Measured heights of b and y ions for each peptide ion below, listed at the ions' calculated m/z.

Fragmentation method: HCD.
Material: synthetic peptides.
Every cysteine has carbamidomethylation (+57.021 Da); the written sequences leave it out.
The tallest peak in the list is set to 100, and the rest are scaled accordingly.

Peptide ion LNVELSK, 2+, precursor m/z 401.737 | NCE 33
• 147.113; 71 = y1
• 228.134; 70 = b2
• 234.145; 100 = y2
• 347.229; 77 = y3
• 456.245; 10 = b4
• 476.271; 56 = y4
• 575.340; 87 = y5
• 689.383; 84 = y6

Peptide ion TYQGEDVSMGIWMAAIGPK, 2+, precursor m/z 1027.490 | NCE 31
• 147.113; 7 = y1
• 244.166; 18 = y2
• 265.118; 11 = b2
• 301.187; 48 = y3
• 393.177; 10 = b3
• 414.271; 21 = y4
• 450.198; 5 = b4
• 485.308; 11 = y5
• 556.345; 11 = y6
• 687.386; 19 = y7
• 694.268; 10 = b6
• 873.465; 64 = y8
• 986.549; 10 = y9
• 1043.571; 74 = y10
• 1174.611; 39 = y11
• 1261.643; 100 = y12
• 1360.712; 9 = y13
• 1475.739; 19 = y14
• 1661.803; 8 = y16

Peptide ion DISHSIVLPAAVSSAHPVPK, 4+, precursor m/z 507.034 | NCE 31
• 147.113; 13 = y1
• 229.118; 5 = b2
• 244.166; 55 = y2
• 289.176; 2 = y5^2
• 327.166; 3 = b6^2
• 368.211; 3 = y7^2
• 376.701; 2 = b7^2
• 387.552; 81 = y12^3
• 411.727; 13 = y8^2
• 433.243; 2 = b8^2
• 440.287; 21 = y4
• 453.209; 5 = b4
• 461.261; 9 = y9^2
• 496.780; 23 = y10^2
• 532.298; 23 = y11^2
• 540.241; 24 = b5
• 577.346; 8 = y5
• 580.825; 62 = y12^2
• 637.367; 10 = y13^2
• 648.383; 6 = y6
• 653.325; 39 = b6
• 735.415; 14 = y7
• 752.394; 100 = b7
• 822.447; 45 = y8
• 865.478; 23 = b8
• 921.515; 14 = y9
• 992.552; 17 = y10
• 1063.589; 8 = y11

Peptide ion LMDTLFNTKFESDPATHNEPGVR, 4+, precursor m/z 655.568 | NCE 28
• 175.119; 3 = y1
• 245.132; 20 = b2
• 270.140; 1 = y7^3
• 360.159; 7 = b3
• 404.707; 7 = y7^2
• 428.262; 10 = y4
• 455.230; 7 = y8^2
• 461.206; 3 = b4
• 490.749; 1 = y9^2
• 539.275; 96 = y10^2
• 557.304; 2 = y5
• 561.941; 1 = y15^3
• 574.291; 2 = b5
• 595.624; 1 = y16^3
• 596.789; 2 = y11^2
• 606.310; 1 = b10^2
• 633.638; 4 = y17^3
• 640.305; 6 = y12^2
• 650.308; 2 = b17^3
• 671.347; 8 = y6
• 682.661; 15 = y18^3
• 704.826; 3 = y13^2
• 720.355; 10 = y19^3
• 721.359; 2 = b6
• 754.038; 20 = y20^3
• 771.861; 1 = b13^2
• 778.360; 9 = y14^2
• 792.380; 100 = y21^3
• 808.406; 4 = y7
• 835.402; 1 = b7
• 836.060; 30 = y22^3
• 842.408; 3 = y15^2
• 892.932; 2 = y16^2
• 909.454; 3 = y8
• 949.953; 4 = y17^2
• 974.959; 2 = b17^2
• 980.491; 1 = y9
• 1023.487; 4 = y18^2
• 1077.544; 2 = y10
• 1080.029; 1 = y19^2

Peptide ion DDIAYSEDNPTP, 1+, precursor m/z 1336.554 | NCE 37
• 116.071; 13 = y1
• 217.118; 14 = y2
• 231.061; 19 = b2
• 314.171; 12 = y3
• 344.145; 100 = b3
• 415.182; 47 = b4
• 578.246; 5 = b5

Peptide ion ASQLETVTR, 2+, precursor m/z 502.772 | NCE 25
• 159.076; 17 = b2
• 175.119; 6 = y1
• 238.645; 1 = y4^2
• 276.167; 21 = y2
• 287.135; 37 = b3
• 303.166; 2 = y5^2
• 359.708; 1 = y6^2
• 375.235; 17 = y3
• 400.219; 19 = b4
• 423.738; 40 = y7^2
• 467.254; 20 = y8^2
• 476.283; 56 = y4
• 529.262; 7 = b5
• 605.325; 100 = y5
• 630.309; 2 = b6
• 718.409; 93 = y6
• 729.378; 1 = b7
• 846.468; 18 = y7
• 933.500; 2 = y8

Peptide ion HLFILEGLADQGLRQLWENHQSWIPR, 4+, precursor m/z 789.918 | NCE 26
• 175.119; 4 = y1
• 251.150; 100 = b2
• 272.172; 16 = y2
• 385.256; 4 = y3
• 398.219; 15 = b3
• 462.246; 6 = y7^2
• 511.303; 11 = b4
• 519.267; 11 = y8^2
• 571.335; 3 = y4
• 583.789; 2 = y9^2
• 624.387; 5 = b5
• 658.367; 16 = y5
• 683.357; 20 = y16^3
• 721.700; 2 = y17^3
• 745.379; 5 = y18^3
• 753.429; 5 = b6
• 786.426; 50 = y6
• 802.081; 13 = y20^3
• 810.451; 4 = b7
• 833.768; 8 = b21^3
• 845.095; 14 = y21^3
• 846.465; 4 = b15^2
• 862.779; 3 = b22^3
• 882.789; 19 = y22^3
• 903.007; 3 = b16^2
• 920.484; 19 = y23^3
• 923.485; 3 = y7
• 960.503; 2 = y15^2
• 962.500; 6 = b24^3
• 969.507; 75 = y24^3
• 1007.202; 12 = y25^3
• 1109.599; 5 = b10
• 1117.564; 3 = y18^2
• 1117.589; 3 = b19^2
• 1323.680; 4 = y22^2

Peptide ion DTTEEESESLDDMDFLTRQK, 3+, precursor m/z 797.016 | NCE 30
• 147.113; 57 = y1
• 217.082; 55 = b2
• 275.171; 15 = y2
• 532.320; 52 = y4
• 634.801; 19 = y10^2
• 734.859; 61 = y12^2
• 792.473; 21 = y6
• 799.380; 48 = y13^2
• 842.896; 100 = y14^2
• 907.417; 84 = y15^2
• 971.939; 97 = y16^2
• 1036.460; 28 = y17^2
• 1038.540; 20 = y8
• 1086.984; 29 = y18^2
• 1153.567; 22 = y9
• 1268.594; 85 = y10
• 1381.678; 18 = y11

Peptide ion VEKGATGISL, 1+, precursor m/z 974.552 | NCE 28
• 219.134; 3 = y2
• 229.118; 4 = b2
• 357.213; 3 = b3
• 414.235; 5 = b4
• 485.272; 32 = b5
• 490.287; 5 = y5
• 561.324; 3 = y6
• 586.320; 30 = b6
• 618.346; 9 = y7
• 643.341; 21 = b7
• 746.441; 50 = y8
• 756.425; 100 = b8
• 843.457; 35 = b9
• 875.483; 6 = y9

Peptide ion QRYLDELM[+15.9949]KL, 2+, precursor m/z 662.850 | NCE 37
• 132.102; 3 = y1
• 260.197; 34 = y2
• 285.167; 5 = b2
• 403.196; 4 = b6^2
• 407.232; 6 = y3
• 561.314; 8 = b4
• 676.341; 66 = b5
• 805.384; 100 = b6
• 918.468; 47 = b7
• 1065.503; 9 = b8